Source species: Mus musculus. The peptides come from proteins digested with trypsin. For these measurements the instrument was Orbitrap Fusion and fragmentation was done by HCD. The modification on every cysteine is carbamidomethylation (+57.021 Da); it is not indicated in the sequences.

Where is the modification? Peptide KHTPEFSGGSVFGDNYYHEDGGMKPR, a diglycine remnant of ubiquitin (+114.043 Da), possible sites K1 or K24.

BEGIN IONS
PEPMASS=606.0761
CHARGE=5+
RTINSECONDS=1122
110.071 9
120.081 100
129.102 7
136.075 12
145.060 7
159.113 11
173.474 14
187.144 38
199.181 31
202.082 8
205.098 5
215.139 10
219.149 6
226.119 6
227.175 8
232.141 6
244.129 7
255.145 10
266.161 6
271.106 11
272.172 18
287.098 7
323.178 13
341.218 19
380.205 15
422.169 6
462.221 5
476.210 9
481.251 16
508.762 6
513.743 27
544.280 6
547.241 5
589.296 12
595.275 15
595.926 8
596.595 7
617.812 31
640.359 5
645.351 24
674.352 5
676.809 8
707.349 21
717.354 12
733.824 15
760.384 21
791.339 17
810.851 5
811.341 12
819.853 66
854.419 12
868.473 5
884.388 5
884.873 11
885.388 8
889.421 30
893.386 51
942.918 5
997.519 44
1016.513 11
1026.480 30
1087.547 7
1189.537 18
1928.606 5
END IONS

The site that agrees with y14++ at 819.853, y8+ at 889.421 and y15++ at 893.386 is K1 and not K24. Result: site K1, K[GG]HTPEFSGGSVFGDNYYHEDGGMKPR.

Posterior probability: 99%
Ion assignments: 110.071 -> H immonium; 120.081 -> F immonium; 136.075 -> Y immonium; 145.060 -> internal SG; 202.082 -> internal SGG; 205.098 -> internal FG; 226.119 -> internal GSV-H2O; 244.129 -> internal GSV; 255.145 -> y2-NH3+; 266.161 -> y4++; 272.172 -> y2+; 287.098 -> internal GDN; 323.178 -> y6++; 380.205 -> b2+; 462.221 -> b7-H2O++; 481.251 -> b3+; 513.743 -> y9++; 595.275 -> y10++; 595.926 -> y15+++; 645.351 -> y6+; 676.809 -> y11++; 707.349 -> b5+; 733.824 -> y12++; 760.384 -> y7+; 791.339 -> y13++; 810.851 -> y14-H2O++; 811.341 -> y14-NH3++; 819.853 -> y14++; 854.419 -> b6+; 884.388 -> y15-H2O++; 884.873 -> y15-NH3++; 889.421 -> y8+; 893.386 -> y15++; 942.918 -> y16++; 1026.480 -> y9+; 1189.537 -> y10+